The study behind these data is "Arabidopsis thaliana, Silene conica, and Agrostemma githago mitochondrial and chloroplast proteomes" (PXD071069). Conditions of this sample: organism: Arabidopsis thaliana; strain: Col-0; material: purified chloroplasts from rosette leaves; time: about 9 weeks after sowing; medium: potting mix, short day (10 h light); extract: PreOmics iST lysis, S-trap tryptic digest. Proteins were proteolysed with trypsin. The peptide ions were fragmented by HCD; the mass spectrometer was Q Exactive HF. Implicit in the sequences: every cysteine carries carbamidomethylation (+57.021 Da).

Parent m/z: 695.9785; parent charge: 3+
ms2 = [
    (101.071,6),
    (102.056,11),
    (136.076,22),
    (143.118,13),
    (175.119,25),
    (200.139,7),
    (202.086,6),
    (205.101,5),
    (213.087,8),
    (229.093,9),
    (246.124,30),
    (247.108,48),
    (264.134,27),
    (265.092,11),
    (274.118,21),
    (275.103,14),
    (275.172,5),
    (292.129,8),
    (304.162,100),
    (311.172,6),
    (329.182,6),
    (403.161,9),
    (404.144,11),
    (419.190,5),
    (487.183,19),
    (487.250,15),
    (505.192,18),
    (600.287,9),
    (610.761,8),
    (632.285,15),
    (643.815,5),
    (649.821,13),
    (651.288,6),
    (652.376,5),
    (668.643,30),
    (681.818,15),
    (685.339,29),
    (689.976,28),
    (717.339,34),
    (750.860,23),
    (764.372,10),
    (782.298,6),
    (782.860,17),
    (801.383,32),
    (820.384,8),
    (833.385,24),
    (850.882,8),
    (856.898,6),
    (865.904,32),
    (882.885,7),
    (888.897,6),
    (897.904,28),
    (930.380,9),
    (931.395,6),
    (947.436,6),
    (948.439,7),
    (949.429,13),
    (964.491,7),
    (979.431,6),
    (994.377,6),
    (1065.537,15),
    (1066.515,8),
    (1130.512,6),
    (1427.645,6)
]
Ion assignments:
* 175.119 = y1 +R
* 304.162 = y2 +E
* 419.190 = y3 +D
* 782.298 = y6 +M[+15.9949]SE
* 994.377 = y8 +PD
* 632.285 = y10 2+ +LR
* 681.818 = y11 2+ +V
* 717.339 = y12 2+ +A
* 782.860 = y13 2+ +M
* 833.385 = y14 2+ +T
* 897.904 = y15 2+ +E
* 979.431 = y16 2+ +Y
* 292.129 = b2 +QY
* 930.380 = y8-CH4SO
* 600.287 = y10-CH4SO 2+
* 649.821 = y11-CH4SO 2+
* 685.339 = y12-CH4SO 2+
* 750.860 = y13-CH4SO 2+
* 801.383 = y14-CH4SO 2+
* 865.904 = y15-CH4SO 2+
* 888.897 = y15-H2O 2+
* 947.436 = y16-CH4SO 2+
* 274.118 = b2-H2O
* 275.103 = b2-NH3
* 403.161 = b3-H2O
* 404.144 = b3-NH3
* 505.192 = b4-NH3
* 643.815 = b11-H2O 2+
* 882.885 = b15-H2O 2+
* 101.071 = a1
* 264.134 = a2
* 689.976 = prec-H2O 3+
* 213.087 = int(PD)
* 102.056 = immonium E
* 136.076 = immonium Y
Candidate peptides:
  QYETMAVLRPDM[+15.9949]SEDER (99%)
Modified residues: oxidation on M12 | Chemical formula: C85H136N24O33S2 | Monoisotopic mass: 2084.9143 Da | Precursor error: -0.3 ppm | Intensity explained: 66% | Backbone bonds with an ion: 12 of 16 | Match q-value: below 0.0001 | Observed mass: 2084.914 Da | Residues whose order the peaks leave open: L8-R9, P10-D11, M12-E14
Looks chimeric with: NNVTSIIAGCTSR, 2+, precursor 696.85. Ions: b2 229.093, y6 651.288, y7 764.372, y9 964.491, y10 1065.537